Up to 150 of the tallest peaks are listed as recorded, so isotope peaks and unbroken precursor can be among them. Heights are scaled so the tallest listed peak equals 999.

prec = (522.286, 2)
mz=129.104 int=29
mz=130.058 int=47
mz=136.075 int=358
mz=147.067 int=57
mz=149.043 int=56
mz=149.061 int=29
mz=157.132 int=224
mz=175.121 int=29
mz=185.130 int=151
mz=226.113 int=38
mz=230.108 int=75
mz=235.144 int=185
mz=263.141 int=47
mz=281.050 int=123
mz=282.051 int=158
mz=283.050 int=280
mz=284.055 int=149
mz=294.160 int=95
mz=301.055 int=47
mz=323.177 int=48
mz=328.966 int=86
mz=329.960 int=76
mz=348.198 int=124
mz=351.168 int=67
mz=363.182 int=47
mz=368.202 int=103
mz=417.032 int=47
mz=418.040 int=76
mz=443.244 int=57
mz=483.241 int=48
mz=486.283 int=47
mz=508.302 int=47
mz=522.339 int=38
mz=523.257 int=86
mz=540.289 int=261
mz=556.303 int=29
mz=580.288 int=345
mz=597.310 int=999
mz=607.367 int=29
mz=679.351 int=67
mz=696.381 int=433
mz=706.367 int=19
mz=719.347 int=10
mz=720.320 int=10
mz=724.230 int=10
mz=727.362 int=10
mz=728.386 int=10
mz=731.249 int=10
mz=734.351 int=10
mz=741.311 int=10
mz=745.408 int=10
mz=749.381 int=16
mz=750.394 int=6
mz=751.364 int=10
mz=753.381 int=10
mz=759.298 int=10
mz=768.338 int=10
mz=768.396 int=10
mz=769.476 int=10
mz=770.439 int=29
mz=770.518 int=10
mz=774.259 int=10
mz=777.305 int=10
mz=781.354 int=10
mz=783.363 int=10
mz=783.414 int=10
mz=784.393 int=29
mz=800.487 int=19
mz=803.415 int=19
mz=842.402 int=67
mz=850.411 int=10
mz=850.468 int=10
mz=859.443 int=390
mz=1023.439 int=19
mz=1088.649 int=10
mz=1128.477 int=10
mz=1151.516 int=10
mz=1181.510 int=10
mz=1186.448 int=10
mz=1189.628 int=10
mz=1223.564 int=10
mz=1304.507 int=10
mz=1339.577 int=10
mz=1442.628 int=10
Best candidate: AIYVGPGRPN, 0.99
Modified residues: none
Monoisotopic mass: 1042.5560 Da
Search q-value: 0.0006
Source protein: Catechol O-methyltransferase (COMT, A0A5F9DRQ6)
Location: 259-268
Protein's organism: Oryctolagus cuniculus
Ion assignments: [(443.244, "y4"), (540.289, "y5"), (597.310, "y6"), (696.381, "y7"), (859.443, "y8"), (185.130, "b2"), (348.198, "b3"), (368.202, "y3-H2O"), (580.288, "y6-NH3"), (679.351, "y7-NH3"), (842.402, "y8-NH3"), (157.132, "a2"), (235.144, "int(YV-CO)"), (263.141, "int(YV)"), (136.075, "imm(Y)")]

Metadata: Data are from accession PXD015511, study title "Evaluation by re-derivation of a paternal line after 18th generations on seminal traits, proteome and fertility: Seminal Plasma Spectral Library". This sample is of Oryctolagus cuniculus origin. Peptides were generated by digestion with trypsin. For these measurements the instrument was TripleTOF 5600.